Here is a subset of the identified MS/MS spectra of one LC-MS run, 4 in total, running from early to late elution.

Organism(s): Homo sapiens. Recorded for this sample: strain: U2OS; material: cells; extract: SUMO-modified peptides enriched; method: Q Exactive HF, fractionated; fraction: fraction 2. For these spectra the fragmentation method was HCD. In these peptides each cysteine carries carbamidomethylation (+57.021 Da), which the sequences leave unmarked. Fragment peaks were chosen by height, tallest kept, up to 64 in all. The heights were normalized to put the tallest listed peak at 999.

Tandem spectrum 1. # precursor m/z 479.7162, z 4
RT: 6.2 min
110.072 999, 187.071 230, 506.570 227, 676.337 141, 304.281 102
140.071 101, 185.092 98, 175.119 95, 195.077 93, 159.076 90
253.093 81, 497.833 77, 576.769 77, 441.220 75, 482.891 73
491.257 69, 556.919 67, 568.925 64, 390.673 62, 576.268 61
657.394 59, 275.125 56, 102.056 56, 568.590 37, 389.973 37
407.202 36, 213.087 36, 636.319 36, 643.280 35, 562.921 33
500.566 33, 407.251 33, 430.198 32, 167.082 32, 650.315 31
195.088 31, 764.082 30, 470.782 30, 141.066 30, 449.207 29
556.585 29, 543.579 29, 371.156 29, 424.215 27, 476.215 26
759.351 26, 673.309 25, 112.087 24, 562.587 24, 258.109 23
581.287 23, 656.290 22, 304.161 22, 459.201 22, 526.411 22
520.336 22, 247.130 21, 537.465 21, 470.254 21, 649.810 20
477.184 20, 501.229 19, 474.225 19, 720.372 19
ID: (pyro)-QTGEATGHGHSGHGQSTQR
Estimated confidence: 0.99
Competing matches: none
Modified residues: cyclisation to pyroglutamate on the N-terminus
Protein match: Filaggrin-2 (FLG2, Q5D862)
Position in protein: 1394-1412
Residues whose order the peaks leave open: Q1-T2, G3-E4, G9-G12, G14-Q15, S16-Q18
Peak annotations: 102.056 is Imm-E; 110.072 is Imm-H; 112.087 is Imm-R-NH3; 141.066 is int. TG-H2O; 159.076 is int. TG; 175.119 is y1; 185.092 is a2; 187.071 is int. GE; 195.077 is b2-H2O; 195.088 is int. GH; 213.087 is b2; 258.109 is int. GEA; 407.202 is y7++; 430.198 is y12+++; 449.207 is y13+++; 482.891 is y14+++; 491.257 is y4; 506.570 is y15+++; 568.590 is y17+++; 568.925 is y17+++ iso1; 576.268 is y11++; 576.769 is y11++ iso1; 673.309 is y13++; 676.337 is y6; 759.351 is y15++

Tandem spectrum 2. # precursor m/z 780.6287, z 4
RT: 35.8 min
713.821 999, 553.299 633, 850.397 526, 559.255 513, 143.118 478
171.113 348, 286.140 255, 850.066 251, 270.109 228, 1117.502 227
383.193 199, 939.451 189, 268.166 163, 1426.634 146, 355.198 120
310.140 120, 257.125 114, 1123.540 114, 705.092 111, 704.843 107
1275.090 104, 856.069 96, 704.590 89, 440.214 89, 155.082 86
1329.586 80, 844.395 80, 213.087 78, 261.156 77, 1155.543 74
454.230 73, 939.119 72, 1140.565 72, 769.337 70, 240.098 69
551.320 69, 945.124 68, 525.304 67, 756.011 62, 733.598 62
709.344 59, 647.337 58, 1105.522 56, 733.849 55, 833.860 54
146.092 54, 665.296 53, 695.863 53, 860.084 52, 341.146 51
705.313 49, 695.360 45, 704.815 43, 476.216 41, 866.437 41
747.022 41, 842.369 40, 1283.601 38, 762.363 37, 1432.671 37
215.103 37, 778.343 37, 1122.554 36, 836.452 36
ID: CPSKAVDPGLPSVKQEPPDPEEDKEENK
Estimated confidence: 0.90
Competing matches: none
Modified residues: only the fixed ones
Protein match: Methyl-CpG-binding domain protein 1 (MBD1, Q9UIS9)
Position in protein: 525-552
Residues whose order the peaks leave open: C1-P11, S12-K14, P18-D19, P20-E22, K24-E26, N27-K28
Peak annotations: 261.156 is y2; 268.166 is int. PGL; 270.109 is int. DPG; 286.140 is int. AVD; 310.140 is int. PPD; 355.198 is int. GLPS; 383.193 is int. AVDP; 476.216 is y12+++; 551.320 is int. PGLPSV; 559.255 is y9++; 647.337 is y5; 665.296 is y11++; 704.815 is y12-H2O++; 705.313 is y12-NH3++; 713.821 is y12++; 762.363 is y6; 769.337 is y13-H2O++; 778.343 is y13++; 833.860 is y14-NH3++; 842.369 is y14++; 1117.502 is y9; 1122.554 is b11; 1329.586 is y11; 1426.634 is y12

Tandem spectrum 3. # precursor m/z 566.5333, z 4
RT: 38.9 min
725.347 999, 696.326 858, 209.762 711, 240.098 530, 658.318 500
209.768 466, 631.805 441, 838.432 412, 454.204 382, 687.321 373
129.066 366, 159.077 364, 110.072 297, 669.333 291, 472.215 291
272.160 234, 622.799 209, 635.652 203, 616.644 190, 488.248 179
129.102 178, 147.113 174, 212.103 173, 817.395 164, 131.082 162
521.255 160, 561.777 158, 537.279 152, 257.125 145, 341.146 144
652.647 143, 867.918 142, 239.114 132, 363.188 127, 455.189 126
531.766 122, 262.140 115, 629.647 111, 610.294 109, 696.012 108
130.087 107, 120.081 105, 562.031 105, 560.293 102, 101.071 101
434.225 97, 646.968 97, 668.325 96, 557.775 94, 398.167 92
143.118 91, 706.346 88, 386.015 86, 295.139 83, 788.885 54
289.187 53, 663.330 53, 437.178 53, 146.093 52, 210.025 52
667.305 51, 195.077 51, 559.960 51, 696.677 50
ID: IEMVTGIKEEASHLGFSATDK
Estimated confidence: 0.90
Competing matches: none
Modified residues: none
Protein match: Zinc finger and BTB domain-containing protein 43 (ZBTB43, O43298)
Position in protein: 351-371
Residues whose order the peaks leave open: I1-K8, E10-A11
Peak annotations: 110.072 is Imm-H; 120.081 is Imm-F; 129.102 is y1-H2O; 130.087 is y1-NH3; 147.113 is y1; 262.140 is y2; 272.160 is int. TGI; 363.188 is y3; 434.225 is y4; 488.248 is y9++; 521.255 is y5; 531.766 is y10++; 562.031 is parent-H2O++++; 622.799 is y12-H2O++; 631.805 is y12++; 668.325 is y6; 687.321 is y13-H2O++; 696.326 is y13++; 706.346 is b20+++; 725.347 is y7; 838.432 is y8

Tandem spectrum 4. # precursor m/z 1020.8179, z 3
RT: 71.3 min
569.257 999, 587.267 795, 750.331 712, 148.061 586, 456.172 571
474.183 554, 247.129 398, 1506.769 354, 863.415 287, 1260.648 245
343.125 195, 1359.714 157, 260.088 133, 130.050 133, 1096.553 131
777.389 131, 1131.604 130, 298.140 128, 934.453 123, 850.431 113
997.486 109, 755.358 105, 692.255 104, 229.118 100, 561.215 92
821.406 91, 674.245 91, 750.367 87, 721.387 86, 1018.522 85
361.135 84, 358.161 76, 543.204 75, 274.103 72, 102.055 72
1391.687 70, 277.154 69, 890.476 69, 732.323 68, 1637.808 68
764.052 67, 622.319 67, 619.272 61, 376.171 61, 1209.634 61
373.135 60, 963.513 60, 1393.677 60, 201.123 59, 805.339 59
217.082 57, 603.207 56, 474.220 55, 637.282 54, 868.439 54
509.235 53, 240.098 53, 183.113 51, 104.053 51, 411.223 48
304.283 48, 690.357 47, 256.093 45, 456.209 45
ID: (ac)-ASGDTLYIATDGSEMPAEIVELHEIEVE
Estimated confidence: 0.99
Competing matches: none
Modified residues: acetylation on the N-terminus
Protein match: Transcriptional repressor protein YY1 (YY1, P25490)
Position in protein: 2-29
Residues whose order the peaks leave open: A1-D4, T10-E14, P16-E18, H23-I25
Peak annotations: 102.055 is Imm-E; 104.053 is Imm-M; 130.050 is y1-H2O; 148.061 is y1; 217.082 is int. DT; 229.118 is y2-H2O; 240.098 is b3-H2O; 247.129 is y2; 256.093 is int. GDT-H2O; 260.088 is int. SGD; 274.103 is int. GDT; 277.154 is int. LY; 298.140 is int. PAE; 358.161 is y3-H2O; 361.135 is int. SGDT; 373.135 is b4; 376.171 is y3; 411.223 is int. PAEI; 456.172 is b5-H2O; 474.183 is b5; 509.235 is int. ELHE; 569.257 is b6-H2O; 587.267 is b6; 732.323 is b7-H2O; 750.331 is b7; 755.358 is y6; 850.431 is y7-H2O; 863.415 is b8; 868.439 is y7; 934.453 is b9; 997.486 is y8; 1096.553 is y9; 1209.634 is y10; 1506.769 is y13; 1637.808 is y14